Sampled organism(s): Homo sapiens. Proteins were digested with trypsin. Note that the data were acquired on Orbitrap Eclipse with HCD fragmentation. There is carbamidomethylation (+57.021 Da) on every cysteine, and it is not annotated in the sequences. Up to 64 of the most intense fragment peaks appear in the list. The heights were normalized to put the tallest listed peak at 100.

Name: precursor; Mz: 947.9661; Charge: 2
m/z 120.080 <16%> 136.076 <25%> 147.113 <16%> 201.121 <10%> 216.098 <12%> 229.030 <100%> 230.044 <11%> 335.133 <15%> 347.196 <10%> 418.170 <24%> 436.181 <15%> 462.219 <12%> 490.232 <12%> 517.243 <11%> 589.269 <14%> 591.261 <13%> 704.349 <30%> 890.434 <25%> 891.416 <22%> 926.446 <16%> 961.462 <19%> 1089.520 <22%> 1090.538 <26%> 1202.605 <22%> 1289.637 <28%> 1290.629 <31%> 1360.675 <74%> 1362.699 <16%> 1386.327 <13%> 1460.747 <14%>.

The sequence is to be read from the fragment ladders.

Charge 2+ and m/z 947.9661 put the neutral mass of the precursor at 1893.918 Da.

From a start of water plus a proton (19.018), the y ions read from the C-terminal end:
y1 147.113: +128.095 = K
y3 347.196: +200.083 = a gap consistent with A + E
y4 462.219: +115.023 = D
y5 591.261: +129.042 = E
y6 704.349: +113.088 = L/I
y7 890.434: +186.085 = W
y8 961.462: +71.028 = A
y9 1089.520: +128.058 = Q
y10 1202.605: +113.085 = L/I
y11 1289.637: +87.032 = S
y12 1360.675: +71.038 = A
Going from the last y ion to the whole peptide (MH+): 534.25 = residues not identified by this step

b series, N-terminal end first, starting from the mass of a proton (1.007):
b 335.133: +334.126 = residues not identified by this step
b 436.181: +101.048 = T

Between the cleavages of b 436.181 and y 1360.675, by the precursor mass: 99.08 = V

So far the sequence reads [334.126]TVASLQAWLED[200.083]K, with masses in place of the unread parts. L = Leu or Ile.

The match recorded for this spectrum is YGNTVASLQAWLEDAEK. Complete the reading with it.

- YGN: calculated 334.128, observed 334.126
- AE: calculated 200.080, observed 200.083
Peptide mass: 1893.911 Da (calculated).

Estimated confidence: 0.99
Fragment matches: 136.08 [Imm-Y], 147.11 [y1], 216.10 [int(NT)], 335.13 [b3], 347.20 [y3], 418.17 [b4-H2O], 436.18 [b4], 462.22 [y4], 517.24 [b5-H2O], 591.26 [y5], 704.35 [y6], 890.43 [y7], 961.46 [y8], 1089.52 [y9], 1202.61 [y10], 1289.64 [y11], 1360.68 [y12]